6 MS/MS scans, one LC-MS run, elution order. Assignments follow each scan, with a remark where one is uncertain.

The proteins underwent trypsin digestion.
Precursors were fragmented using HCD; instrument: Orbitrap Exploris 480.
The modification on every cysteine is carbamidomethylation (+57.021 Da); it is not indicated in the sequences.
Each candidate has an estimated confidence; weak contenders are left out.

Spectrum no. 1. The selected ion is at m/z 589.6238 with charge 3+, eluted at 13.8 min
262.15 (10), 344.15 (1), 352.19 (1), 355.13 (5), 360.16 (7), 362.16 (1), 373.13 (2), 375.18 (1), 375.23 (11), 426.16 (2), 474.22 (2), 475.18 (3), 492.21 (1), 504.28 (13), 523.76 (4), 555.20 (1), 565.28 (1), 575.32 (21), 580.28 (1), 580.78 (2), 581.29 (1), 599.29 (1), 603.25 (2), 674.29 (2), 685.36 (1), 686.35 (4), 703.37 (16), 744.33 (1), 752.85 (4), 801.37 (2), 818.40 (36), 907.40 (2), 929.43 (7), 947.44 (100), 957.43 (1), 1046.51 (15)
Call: no peptide assigned
Part of the spectrum fits: MVEDQAELSR (2+, m/z 589.28): y2 262.15, b3 360.16, y3 375.23, b4 475.18, y4 504.28, y5 575.32, b5 603.25, b6 674.29, y6 703.37, y7 818.40, y8 947.44, y9 1046.51

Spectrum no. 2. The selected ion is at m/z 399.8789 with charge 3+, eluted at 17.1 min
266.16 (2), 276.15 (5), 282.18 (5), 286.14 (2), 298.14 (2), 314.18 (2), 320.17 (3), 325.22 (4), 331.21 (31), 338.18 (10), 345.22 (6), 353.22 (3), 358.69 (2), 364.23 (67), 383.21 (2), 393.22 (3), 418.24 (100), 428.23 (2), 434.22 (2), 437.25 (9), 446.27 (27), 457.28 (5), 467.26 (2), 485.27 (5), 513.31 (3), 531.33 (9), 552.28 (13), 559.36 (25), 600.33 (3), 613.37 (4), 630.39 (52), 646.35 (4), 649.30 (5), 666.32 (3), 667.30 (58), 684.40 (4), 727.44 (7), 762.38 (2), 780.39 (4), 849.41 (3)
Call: no reliable match
Part of the spectrum fits: APAITGIR (2+, m/z 399.74): y3 345.22, b4 353.22, y4 446.27, y5 559.36, y6 630.39, y7 727.44

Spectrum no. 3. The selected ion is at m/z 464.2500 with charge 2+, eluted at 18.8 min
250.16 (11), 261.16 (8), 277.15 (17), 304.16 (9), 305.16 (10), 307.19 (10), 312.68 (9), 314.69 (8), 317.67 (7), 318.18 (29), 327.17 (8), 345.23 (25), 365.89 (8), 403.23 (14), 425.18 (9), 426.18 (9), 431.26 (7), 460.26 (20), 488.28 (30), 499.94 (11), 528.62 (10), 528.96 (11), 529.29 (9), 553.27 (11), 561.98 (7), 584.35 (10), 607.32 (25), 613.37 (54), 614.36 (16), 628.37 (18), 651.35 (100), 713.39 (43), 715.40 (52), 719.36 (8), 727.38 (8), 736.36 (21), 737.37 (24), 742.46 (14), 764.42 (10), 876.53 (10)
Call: YLYEIAR (50%)
Explained peaks:
y4	488.28
y5	651.35
y6	764.42
b2	277.15
y5-NH3++	317.67

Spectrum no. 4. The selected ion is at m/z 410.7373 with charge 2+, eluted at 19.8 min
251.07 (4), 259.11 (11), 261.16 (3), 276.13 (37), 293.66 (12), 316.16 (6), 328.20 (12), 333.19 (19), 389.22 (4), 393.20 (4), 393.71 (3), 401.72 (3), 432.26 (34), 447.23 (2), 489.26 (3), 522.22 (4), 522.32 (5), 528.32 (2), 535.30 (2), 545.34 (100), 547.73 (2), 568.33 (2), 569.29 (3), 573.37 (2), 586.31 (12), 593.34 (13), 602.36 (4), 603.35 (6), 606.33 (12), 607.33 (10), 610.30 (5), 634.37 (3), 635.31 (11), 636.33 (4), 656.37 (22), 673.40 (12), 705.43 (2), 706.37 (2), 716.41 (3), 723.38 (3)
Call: FAGLKER (40%)
Explained peaks:
y3	432.26
y4	545.34
y5	602.36
y6	673.40
b3	276.13
b4	389.22
y4-NH3	528.32
y6-NH3	656.37
y6-H2O++	328.20

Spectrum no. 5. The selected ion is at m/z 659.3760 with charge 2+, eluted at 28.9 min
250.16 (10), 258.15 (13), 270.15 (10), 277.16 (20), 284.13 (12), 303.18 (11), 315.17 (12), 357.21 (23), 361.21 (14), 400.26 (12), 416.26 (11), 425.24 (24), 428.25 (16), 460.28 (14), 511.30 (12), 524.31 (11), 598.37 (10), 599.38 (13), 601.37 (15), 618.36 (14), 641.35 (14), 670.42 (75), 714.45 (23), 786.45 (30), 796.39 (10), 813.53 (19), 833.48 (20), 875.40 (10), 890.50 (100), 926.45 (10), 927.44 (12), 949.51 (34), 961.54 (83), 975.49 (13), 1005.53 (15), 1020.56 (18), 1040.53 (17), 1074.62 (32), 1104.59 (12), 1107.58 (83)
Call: VLDGVNFRLQR with an M+1 precursor (25%) / IALARAMYGVPR (20%)
More than one peptide fits the precursor and some of the fragments.
Explained peaks (best match):
y2	303.18
y3	416.26
y6	833.48
y9	1104.59

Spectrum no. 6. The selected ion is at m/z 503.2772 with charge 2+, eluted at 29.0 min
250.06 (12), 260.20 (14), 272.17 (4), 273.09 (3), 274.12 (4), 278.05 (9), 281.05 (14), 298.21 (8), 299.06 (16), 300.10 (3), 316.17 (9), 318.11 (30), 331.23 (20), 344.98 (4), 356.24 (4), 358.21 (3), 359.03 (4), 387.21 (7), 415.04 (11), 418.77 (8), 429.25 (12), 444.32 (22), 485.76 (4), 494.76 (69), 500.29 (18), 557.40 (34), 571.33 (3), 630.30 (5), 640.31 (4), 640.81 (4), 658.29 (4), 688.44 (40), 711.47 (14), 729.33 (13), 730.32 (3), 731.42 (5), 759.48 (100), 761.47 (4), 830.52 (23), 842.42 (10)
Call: no reliable match